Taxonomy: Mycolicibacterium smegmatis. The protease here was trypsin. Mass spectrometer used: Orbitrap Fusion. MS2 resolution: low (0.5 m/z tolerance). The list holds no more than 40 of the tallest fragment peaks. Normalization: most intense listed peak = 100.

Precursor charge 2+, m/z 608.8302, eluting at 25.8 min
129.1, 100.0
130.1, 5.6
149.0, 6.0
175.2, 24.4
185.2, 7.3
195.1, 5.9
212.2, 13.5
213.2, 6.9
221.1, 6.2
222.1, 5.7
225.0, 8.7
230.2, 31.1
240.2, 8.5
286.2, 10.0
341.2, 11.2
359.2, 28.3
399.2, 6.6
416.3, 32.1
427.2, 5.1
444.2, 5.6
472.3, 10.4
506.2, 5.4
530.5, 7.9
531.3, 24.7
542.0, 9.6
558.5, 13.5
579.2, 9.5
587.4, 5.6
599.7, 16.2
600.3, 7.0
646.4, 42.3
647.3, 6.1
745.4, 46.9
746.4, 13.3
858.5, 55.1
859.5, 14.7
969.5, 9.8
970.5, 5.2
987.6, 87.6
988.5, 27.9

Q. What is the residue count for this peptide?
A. Its length is 11 residues.

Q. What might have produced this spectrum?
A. TKELVDDAAVR (prob. 99%)

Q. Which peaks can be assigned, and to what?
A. [(175.2, "y1"), (212.2, "b2-H2O"), (230.2, "b2"), (286.2, "b5²⁺"), (341.2, "b3-H2O"), (359.2, "b3"), (399.2, "y4-NH3"), (416.3, "y4"), (444.2, "a4"), (472.3, "b4"), (531.3, "y5"), (558.5, "y10²⁺"), (599.7, "precursor-H2O²⁺"), (646.4, "y6"), (647.3, "y6 isotope"), (745.4, "y7"), (746.4, "y7 isotope"), (858.5, "y8"), (859.5, "y8 isotope"), (969.5, "y9-H2O"), (987.6, "y9"), (988.5, "y9 isotope")]